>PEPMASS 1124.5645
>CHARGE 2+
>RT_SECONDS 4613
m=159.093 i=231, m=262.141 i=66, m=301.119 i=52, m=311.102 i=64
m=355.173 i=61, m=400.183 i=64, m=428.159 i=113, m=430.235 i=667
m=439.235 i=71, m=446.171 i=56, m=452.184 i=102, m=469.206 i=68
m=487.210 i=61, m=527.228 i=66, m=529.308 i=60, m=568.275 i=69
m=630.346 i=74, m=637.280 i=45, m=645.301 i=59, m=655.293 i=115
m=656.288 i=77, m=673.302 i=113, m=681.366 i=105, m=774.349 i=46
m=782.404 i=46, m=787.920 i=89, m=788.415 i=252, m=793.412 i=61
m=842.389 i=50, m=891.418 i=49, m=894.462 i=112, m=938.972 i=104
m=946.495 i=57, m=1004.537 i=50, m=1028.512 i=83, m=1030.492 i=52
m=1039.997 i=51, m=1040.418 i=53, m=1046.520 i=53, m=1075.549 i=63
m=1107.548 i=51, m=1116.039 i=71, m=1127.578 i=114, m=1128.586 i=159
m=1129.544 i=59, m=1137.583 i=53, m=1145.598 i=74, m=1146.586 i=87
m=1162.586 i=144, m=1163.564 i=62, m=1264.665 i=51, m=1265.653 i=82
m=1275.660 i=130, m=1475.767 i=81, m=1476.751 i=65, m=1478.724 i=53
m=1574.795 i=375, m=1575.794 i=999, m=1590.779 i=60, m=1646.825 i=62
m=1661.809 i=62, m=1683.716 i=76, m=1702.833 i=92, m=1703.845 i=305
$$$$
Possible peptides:
1. GDWSVGAPGGVQ(deam)EITYTVPADK [75%]
Annotated peaks: {"y15": 1575.79, "y4": 430.24, "y17": 1703.85, "y15^2": 788.42, "immonium W": 159.09, "b7-H2O": 655.29, "b4-H2O": 428.16, "b7": 673.30, "y8": 894.46, "y11": 1265.65, "y6": 630.35, "p-NH3^2": 1116.04, "y2": 262.14, "b5-H2O": 527.23, "y16": 1646.83, "y7": 793.41, "y5": 529.31, "a7": 645.30, "b4": 446.17, "y14": 1478.72}

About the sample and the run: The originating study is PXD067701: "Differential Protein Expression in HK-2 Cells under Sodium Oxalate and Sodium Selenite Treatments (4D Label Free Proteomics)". Sample: Homo sapiens. The sample: strain: HK-2; material: cells. Digest: trypsin. Data were collected with HCD fragmentation on Q Exactive.